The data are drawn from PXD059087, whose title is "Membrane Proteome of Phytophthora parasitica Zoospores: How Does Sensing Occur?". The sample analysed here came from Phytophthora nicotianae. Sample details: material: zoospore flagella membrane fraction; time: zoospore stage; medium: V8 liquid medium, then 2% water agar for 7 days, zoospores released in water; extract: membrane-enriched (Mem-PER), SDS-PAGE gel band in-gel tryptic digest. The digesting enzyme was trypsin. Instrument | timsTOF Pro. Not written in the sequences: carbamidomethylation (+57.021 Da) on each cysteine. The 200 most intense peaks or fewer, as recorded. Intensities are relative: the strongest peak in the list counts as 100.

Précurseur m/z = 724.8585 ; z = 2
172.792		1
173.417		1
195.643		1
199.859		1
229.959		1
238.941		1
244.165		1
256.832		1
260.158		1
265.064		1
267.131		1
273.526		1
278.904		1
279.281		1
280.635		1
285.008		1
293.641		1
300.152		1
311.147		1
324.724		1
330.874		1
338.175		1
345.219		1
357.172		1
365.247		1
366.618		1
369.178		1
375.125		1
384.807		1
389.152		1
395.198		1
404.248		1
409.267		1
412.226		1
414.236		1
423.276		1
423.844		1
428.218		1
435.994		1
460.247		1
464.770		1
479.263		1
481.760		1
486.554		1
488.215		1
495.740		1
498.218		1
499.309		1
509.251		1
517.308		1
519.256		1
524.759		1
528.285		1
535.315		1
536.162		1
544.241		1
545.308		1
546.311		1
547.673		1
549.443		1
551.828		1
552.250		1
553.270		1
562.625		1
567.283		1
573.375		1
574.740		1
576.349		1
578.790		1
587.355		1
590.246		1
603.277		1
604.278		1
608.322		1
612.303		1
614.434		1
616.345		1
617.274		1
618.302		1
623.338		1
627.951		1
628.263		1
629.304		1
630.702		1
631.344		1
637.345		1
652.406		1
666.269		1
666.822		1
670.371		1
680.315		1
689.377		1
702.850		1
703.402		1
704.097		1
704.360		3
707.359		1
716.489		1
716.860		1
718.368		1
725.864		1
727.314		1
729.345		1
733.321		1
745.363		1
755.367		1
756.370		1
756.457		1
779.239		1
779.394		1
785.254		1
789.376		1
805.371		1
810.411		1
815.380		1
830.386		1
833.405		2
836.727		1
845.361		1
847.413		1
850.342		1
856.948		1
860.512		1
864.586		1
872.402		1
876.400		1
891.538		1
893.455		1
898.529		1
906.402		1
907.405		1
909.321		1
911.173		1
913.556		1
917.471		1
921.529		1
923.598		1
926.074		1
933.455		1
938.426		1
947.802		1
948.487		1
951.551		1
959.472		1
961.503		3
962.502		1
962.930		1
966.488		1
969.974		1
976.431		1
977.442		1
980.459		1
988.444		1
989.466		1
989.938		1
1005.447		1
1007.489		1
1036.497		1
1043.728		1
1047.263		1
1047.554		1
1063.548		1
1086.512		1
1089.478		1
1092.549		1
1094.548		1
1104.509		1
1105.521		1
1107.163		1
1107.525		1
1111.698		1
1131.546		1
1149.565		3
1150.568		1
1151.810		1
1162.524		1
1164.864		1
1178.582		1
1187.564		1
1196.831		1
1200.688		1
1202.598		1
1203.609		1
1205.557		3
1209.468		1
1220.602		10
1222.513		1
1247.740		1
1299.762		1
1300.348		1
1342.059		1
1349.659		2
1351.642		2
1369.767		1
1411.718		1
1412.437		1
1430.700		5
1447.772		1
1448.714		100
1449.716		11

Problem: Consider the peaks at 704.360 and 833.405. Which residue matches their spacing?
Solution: The gap is 129.045, which matches glutamate (E), residue mass 129.043.

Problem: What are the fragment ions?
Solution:
244.165 y2
460.247 y4
704.360 y6
833.405 y7
961.503 y8
1092.549 y9
1149.565 y10
1220.602 y11
488.215 b5
745.363 b7
1104.509 b10
1205.557 b11
603.277 b11²⁺
1131.546 y10-H2O
1202.598 y11-H2O
544.241 b10-NH3²⁺
1448.714 prec
389.152 internal-EAGM
962.502 y8+i
1105.521 b10+i
1150.568 y10+i
1203.609 y11-H2O+i
1449.716 prec+i

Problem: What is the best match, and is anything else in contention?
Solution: VEAGMKEPFDTPK (confident, 99%)

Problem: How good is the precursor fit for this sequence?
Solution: Using the theoretical m/z of 724.8581, one obtains an error of +0.5 ppm.

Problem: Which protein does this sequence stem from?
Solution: Purple acid phosphatase (AM587_10017774, A0A0W8BZI5), residues 163 to 175 (not unique: other genes encoding it, 3).